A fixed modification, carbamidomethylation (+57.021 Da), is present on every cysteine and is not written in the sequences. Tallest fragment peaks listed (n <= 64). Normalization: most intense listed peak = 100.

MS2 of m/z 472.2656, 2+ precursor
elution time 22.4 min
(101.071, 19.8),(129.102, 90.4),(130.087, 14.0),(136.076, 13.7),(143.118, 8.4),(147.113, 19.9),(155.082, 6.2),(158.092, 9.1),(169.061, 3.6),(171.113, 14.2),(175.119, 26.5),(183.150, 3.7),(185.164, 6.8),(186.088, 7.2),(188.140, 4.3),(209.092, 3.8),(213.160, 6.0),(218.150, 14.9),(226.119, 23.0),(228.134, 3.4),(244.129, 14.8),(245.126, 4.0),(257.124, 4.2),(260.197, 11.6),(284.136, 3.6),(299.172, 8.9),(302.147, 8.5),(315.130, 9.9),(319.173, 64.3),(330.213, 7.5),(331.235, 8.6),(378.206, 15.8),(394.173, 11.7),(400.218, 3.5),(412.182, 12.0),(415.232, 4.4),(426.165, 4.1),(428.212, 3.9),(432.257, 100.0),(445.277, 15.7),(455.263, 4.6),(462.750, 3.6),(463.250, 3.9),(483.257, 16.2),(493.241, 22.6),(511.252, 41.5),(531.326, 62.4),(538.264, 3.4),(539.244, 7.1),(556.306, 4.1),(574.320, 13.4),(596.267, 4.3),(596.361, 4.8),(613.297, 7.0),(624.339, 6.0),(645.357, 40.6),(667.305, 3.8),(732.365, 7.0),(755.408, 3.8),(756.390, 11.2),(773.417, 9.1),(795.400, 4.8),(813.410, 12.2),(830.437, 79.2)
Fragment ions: y1 +K at 147.113 | y2 +A at 218.150 | y3 +L at 331.235 | y4 +N at 445.277 | y5 +E at 574.320 | y6 +A at 645.357 | y7 +Q at 773.417 | y8 +G at 830.437 | b2 +IG at 171.113 | b3 +Q at 299.172 | b6 +AEN at 613.297 | y1-H2O at 129.102 | y1-NH3 at 130.087 | y5-H2O at 556.306 | y7-H2O at 755.408 | y7-NH3 at 756.390 | y7-H2O 2+ at 378.206 | y8-NH3 at 813.410 | b6-NH3 at 596.267 | a2 at 143.118 | int GQA at 257.124 | int AEN at 315.130 | int AENL at 428.212 | Q immonium at 101.071
Top candidate: IGQAENLAK
Certainty: 99%
Modifications: none; Chemical formula: C40H70N12O14; Share of listed intensity explained: 44%; Protein: Ribonuclease Y (rny, Q18BJ3); Residues: 33-41; Taxon: Clostridioides difficile

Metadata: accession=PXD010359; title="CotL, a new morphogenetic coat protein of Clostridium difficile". Organism(s): Clostridioides difficile 630. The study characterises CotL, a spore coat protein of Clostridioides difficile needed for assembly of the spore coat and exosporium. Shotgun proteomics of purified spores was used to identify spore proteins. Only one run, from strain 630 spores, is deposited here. Sample conditions: strain: 630; material: spores; extract: total spore proteins, urea 8 M. Digestion was done with trypsin. Fragmentation was carried out by HCD, with Q Exactive HF as the instrument.